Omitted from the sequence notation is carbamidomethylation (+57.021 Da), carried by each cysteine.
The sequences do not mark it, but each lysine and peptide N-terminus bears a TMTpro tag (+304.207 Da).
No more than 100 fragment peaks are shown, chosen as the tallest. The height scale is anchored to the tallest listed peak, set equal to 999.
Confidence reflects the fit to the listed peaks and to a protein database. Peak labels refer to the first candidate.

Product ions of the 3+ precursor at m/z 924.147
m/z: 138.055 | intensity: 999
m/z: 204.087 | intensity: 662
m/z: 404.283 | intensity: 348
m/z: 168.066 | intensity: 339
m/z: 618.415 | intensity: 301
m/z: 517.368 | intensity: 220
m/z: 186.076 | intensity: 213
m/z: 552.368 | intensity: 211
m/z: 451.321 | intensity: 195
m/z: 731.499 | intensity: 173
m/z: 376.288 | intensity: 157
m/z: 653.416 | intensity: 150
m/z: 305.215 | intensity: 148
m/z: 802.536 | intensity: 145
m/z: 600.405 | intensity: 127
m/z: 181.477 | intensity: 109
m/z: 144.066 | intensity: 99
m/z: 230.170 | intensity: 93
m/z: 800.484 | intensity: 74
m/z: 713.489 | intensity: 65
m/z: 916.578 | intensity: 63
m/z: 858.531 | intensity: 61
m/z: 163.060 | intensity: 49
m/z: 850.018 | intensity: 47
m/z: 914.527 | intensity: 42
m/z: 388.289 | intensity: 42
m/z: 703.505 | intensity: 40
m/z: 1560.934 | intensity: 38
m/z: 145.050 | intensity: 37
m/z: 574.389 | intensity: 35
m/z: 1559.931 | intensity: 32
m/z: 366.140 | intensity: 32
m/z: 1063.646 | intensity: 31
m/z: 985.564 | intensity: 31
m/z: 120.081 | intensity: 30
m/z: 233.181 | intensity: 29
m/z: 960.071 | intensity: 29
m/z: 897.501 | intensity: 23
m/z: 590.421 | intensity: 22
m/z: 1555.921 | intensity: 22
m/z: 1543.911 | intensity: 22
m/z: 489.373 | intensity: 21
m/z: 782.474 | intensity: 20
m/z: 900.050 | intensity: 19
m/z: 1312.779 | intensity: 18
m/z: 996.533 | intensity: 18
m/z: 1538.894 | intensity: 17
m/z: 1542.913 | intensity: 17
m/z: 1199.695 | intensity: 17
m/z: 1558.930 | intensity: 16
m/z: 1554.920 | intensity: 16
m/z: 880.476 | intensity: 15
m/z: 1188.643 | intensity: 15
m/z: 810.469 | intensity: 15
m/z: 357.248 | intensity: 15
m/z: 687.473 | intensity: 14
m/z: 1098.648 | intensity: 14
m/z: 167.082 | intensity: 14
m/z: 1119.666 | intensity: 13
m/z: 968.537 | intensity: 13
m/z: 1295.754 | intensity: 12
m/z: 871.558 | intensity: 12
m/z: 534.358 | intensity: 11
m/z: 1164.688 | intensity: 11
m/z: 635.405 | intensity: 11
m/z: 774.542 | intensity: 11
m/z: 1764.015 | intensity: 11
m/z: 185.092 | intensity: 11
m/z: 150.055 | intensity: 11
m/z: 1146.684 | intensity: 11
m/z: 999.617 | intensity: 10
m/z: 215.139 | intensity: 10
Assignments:
y1 +K	451.321
y2 +T	552.368
y3 +T	653.416
y4 +F	800.484
y5 +N	914.527
y6 +A	985.564
y7 +L	1098.648
y8 +T	1199.695
y9 +L	1312.779
b1 +V	404.283
b2 +L	517.368
b3 +T	618.415
b4 +L	731.499
b5 +A	802.536
b6 +N	916.578
b7 +F	1063.646
b8 +T	1164.688
y2-H2O	534.358
y3-H2O	635.405
y4-H2O	782.474
y5-NH3	897.501
y6-NH3	968.537
y9-NH3	1295.754
b3-H2O	600.405
b4-H2O	713.489
b8-H2O	1146.684
a1	376.288
a2	489.373
a3	590.421
a4	703.505
a5	774.542
oxonium HexNAc fragment	138.055
oxonium HexNAc fragment	144.066
oxonium HexNAc-2H2O	168.066
oxonium HexNAc-H2O	186.076
oxonium HexNAc	204.087
oxonium HexHexNAc	366.140
Y0 2+	858.531
Y1 2+	960.071
int. LT	215.139
Imm-F	120.081
tag ion	305.215
Suggested sequence: VLTLAN[Glycan:HexNAc2Hex4]FTTK [90%]
Modified residues: an N-glycan of composition HexNAc2Hex4 on N6 | Monoisotopic mass: 2769.4179 Da | Share of listed intensity explained: 86% | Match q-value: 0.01 | Protein: Thy-1 membrane glycoprotein (Thy1, P01831) | Position in protein: 89-98 | Taxon: Mus musculus | Observed mass: 2769.419 Da | Residues whose order the peaks leave open: none

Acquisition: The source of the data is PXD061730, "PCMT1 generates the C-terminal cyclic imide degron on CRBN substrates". The study's record names Homo sapiens and Mus musculus. The sample: run type: fraction series; material: hippocampus; tmt channels: wild type and Crbn knockout mice (4 each); fraction: 10. The proteins had been digested by trypsin. Acquired on Orbitrap Eclipse with HCD.